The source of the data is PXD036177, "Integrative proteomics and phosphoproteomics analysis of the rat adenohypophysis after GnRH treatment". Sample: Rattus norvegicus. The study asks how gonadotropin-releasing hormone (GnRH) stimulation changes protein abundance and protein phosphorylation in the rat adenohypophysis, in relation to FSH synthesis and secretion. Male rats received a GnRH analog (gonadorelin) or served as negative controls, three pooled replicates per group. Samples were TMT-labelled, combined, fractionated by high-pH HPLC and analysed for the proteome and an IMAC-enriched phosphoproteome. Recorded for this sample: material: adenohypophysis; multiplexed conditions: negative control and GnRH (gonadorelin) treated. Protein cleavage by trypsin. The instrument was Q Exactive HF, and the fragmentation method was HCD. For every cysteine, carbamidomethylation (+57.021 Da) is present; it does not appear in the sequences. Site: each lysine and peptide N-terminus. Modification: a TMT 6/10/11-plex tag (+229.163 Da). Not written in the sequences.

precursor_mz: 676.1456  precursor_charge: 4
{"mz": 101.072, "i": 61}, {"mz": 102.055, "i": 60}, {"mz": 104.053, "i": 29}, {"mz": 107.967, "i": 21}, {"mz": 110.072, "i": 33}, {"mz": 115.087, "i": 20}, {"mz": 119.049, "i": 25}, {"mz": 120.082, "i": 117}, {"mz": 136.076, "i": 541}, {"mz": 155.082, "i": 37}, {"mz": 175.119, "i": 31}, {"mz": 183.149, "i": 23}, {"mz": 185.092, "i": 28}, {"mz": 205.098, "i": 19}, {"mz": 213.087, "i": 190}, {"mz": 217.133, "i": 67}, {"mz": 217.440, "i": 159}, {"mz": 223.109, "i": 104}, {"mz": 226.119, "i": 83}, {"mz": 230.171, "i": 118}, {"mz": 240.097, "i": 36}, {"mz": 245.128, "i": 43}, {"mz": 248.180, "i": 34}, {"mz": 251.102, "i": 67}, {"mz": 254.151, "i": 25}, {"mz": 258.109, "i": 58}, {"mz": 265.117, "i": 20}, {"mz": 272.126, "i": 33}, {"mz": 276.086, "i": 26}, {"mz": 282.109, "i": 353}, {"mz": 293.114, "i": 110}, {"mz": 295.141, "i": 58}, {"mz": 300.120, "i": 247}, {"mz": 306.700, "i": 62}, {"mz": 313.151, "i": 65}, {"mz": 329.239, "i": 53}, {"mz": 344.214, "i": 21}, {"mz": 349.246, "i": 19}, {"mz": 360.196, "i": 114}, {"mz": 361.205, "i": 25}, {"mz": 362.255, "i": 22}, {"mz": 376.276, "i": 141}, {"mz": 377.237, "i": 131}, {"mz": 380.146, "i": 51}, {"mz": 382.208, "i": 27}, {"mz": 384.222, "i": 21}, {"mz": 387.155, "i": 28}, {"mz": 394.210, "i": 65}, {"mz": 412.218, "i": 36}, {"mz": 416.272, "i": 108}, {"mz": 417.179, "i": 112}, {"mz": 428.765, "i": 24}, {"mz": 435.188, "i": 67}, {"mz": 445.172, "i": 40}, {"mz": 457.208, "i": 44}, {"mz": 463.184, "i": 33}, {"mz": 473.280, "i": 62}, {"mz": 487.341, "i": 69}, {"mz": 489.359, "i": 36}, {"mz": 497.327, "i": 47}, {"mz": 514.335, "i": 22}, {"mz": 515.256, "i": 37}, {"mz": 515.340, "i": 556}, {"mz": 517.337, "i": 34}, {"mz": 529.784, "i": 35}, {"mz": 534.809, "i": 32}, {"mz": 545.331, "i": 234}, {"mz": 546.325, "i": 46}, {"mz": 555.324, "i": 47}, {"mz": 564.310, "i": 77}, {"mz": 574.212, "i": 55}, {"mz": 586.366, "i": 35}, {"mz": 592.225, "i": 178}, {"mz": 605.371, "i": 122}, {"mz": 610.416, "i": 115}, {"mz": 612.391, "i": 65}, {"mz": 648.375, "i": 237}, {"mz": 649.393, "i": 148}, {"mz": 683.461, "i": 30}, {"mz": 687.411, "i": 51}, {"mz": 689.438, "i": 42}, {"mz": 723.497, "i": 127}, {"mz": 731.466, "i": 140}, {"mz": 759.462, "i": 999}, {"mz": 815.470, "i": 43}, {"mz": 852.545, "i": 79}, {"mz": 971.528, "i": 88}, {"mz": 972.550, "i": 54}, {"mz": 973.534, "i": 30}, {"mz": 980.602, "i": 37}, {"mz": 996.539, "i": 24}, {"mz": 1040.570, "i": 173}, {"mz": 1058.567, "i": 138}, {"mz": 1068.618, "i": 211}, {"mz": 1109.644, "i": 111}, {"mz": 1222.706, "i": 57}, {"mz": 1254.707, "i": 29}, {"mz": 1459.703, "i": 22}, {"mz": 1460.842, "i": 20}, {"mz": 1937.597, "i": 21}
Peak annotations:
  101.072 Q immonium
  102.055 E immonium
  175.119 y1
  230.171 intact tag
  344.214 y7^2
  360.196 y4
  473.280 y5
  497.327 b3
  534.809 y11^2
  586.366 y6
  610.416 b4
  687.411 y7
  723.497 b5
  815.470 y8
  852.545 b6
  980.602 b7
  1068.618 y11
  1109.644 b8
  1222.706 b9
  1254.707 y13
First choice: LGPLLEQEIPQSVPGVQTLLGAGR
Probability: 0.90
Modifications: only the fixed ones
Elemental formula: C118[13C]4H206N31[15N]O36
Monoisotopic mass: 2700.5377 Da
Precursor mass error: +5.8 ppm
Bond coverage: 15 of 23
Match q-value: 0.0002
Protein match: Pleckstrin homology domain interacting protein (Phip, F1M3B3)
Stretches of unproven order: L1-P3, P10-Q11, S12-V13, P14-V16, G21-G23